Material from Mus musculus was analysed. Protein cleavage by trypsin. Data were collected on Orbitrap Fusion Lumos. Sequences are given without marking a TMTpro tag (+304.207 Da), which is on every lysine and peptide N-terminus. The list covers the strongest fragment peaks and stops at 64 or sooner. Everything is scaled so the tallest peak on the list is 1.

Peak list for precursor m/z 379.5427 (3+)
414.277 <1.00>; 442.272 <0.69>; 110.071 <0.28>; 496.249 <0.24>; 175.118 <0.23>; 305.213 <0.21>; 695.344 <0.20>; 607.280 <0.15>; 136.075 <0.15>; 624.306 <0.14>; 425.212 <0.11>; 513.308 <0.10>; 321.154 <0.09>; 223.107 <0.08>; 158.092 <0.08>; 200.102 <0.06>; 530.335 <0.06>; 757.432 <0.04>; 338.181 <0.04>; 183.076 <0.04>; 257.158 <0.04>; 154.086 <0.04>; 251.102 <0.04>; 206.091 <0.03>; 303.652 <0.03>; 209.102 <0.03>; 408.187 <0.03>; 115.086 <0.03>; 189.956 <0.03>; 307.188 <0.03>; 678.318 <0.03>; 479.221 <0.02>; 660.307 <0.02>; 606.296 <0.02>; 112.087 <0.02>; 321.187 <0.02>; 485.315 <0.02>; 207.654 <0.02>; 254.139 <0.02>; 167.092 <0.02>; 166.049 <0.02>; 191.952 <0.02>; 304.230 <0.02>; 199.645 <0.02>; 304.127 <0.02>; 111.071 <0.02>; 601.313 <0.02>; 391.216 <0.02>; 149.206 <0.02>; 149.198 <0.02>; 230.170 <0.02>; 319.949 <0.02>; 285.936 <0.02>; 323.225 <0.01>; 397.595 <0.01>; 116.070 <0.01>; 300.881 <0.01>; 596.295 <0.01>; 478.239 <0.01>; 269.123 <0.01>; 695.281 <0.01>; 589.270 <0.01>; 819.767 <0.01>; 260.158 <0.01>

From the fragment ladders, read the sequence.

Neutral mass 1135.606 Da (precursor m/z 379.5427, 3+).

y-ion series, C-terminus onward, starting at 19.018 (water plus a proton):
y1 175.118: +156.100 = R
y2 338.181: +163.063 = Y
y3 425.212: +87.031 = S
y4 496.249: +71.037 = A
y5 624.306: +128.057 = Q
y6 695.344: +71.038 = A
Going from the last y ion to the whole peptide (MH+): 441.27 = H with the terminal +304.21

The b ladder begins at 1.007 (a proton) and is read from the N-terminus:
b1 442.272: +441.265 = H with the terminal +304.21
b2 513.308: +71.036 = A

Calculated mass 1135.606 Da; matched peptide HAQASYR.

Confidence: almost certain
Marked peaks: 110.071 -> H immonium, 112.087 -> R-NH3 immonium, 136.075 -> Y immonium, 158.092 -> y(1)-NH3, 175.118 -> y(1), 200.102 -> int(AQ), 223.107 -> int(SY-CO), 251.102 -> int(SY), 257.158 -> b(2)^2, 303.652 -> y(5)-H2O^2, 305.213 -> tag ion, 321.154 -> y(2)-NH3, 321.187 -> b(3)^2, 338.181 -> y(2), 391.216 -> b(5)-H2O^2, 408.187 -> y(3)-NH3, 414.277 -> a(1), 425.212 -> y(3), 442.272 -> b(1), 478.239 -> y(4)-H2O, 479.221 -> y(4)-NH3, 485.315 -> a(2), 496.249 -> y(4), 513.308 -> b(2), 606.296 -> y(5)-H2O, 607.280 -> y(5)-NH3, 624.306 -> y(5), 678.318 -> y(6)-NH3, 695.344 -> y(6)